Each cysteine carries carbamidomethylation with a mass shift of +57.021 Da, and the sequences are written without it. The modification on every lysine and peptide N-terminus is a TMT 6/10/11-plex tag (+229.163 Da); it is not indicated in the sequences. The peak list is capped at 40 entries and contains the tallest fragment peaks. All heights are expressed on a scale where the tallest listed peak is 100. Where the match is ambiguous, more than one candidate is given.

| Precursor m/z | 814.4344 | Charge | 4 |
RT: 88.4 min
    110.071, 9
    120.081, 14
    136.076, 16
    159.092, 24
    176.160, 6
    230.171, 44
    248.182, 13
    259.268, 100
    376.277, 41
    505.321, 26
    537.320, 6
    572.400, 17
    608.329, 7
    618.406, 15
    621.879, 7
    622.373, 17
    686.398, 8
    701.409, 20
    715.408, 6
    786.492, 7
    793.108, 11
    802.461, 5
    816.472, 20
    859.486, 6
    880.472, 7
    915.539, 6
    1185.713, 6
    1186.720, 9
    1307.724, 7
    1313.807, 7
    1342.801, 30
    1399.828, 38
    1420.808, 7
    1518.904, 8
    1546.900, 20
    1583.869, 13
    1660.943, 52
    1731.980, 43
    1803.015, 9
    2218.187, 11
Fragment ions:
y1 +K: 376.277
y2 +E: 505.321
y3 +I: 618.406
y5 +N[Deamidated]M[Oxidation]: 880.472
b5++: 537.320
b6 +I: 1186.720
b7++ +G: 622.373
b8 +V: 1342.801
b9 +G: 1399.828
b10 +F: 1546.900
b11 +N: 1660.943
b12 +A: 1731.980
b13 +A: 1803.015
y5-CH4SO: 816.472
y6-CH4SO: 915.539
a10: 1518.904
F immonium: 120.081
W immonium: 159.092
cleaved tag: 230.171
Top hit: LKN[Deamidated]EEIGVGFNAATGEWVN[Deamidated]M[Oxidation]IEK
Certainty: probable, 90%
Mods: deamidation on N3, deamidation on N19 and oxidation on M20
Share of listed intensity explained: 60%
Backbone bonds with an ion: 13 of 22
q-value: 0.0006
Source protein: Chaperonin GroEL (groEL, P28598)
Residues whose order the peaks leave open: L1-E5, T14-V18, N19-M20

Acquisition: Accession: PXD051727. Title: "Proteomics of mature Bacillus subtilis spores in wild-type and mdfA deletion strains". Origin (species): Bacillus subtilis PY79. The sample: strain: PY79; material: mature spores; extract: high pH reversed-phase peptide fraction; fraction: 4. enzyme=trypsin. For these measurements the instrument was Orbitrap Fusion.